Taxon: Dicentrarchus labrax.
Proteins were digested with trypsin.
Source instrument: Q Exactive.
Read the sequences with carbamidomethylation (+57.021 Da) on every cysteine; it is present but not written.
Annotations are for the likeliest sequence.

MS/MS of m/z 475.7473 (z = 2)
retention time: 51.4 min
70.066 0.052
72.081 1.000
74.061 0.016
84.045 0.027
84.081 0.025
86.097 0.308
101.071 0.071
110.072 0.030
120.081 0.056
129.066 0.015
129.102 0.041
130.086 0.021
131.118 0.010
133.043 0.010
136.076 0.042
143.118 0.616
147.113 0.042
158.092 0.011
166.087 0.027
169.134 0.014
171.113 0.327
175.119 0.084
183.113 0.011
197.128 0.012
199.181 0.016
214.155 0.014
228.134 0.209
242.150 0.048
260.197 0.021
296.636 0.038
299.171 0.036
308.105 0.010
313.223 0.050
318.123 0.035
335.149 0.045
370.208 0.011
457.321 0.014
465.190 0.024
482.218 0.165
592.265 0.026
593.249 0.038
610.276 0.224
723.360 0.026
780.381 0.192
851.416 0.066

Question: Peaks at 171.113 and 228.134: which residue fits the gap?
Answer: Delta = 57.021; match: glycine (G) (residue mass 57.021).

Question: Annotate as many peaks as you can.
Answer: imm V (72.08) | imm Q-NH3 (84.05) | imm L/I (86.10) | imm Q (101.07) | imm F (120.08) | internal AG (129.07) | imm C(cam) (133.04) | a2 (143.12) | y1-NH3 (158.09) | b2 (171.11) | y1 (175.12) | internal LQ-CO (214.16) | b3 (228.13) | internal LQ (242.15) | internal GLQ (299.17) | internal FC (308.11) | y2-NH3 (318.12) | y2 (335.15) | internal AGLQ (370.21) | y3-NH3 (465.19) | y3 (482.22) | y4-H2O (592.27) | y4-NH3 (593.25) | y4 (610.28) | y5 (723.36) | y6 (780.38) | y7 (851.42)

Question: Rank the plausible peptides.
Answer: VAGLQFCR - very strong, 99%

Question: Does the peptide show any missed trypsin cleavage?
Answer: None.

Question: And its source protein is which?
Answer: Dihydropyrimidine dehydrogenase [NADP(+)] (dpydb, A0A8C4DAH5), residues 400 to 407.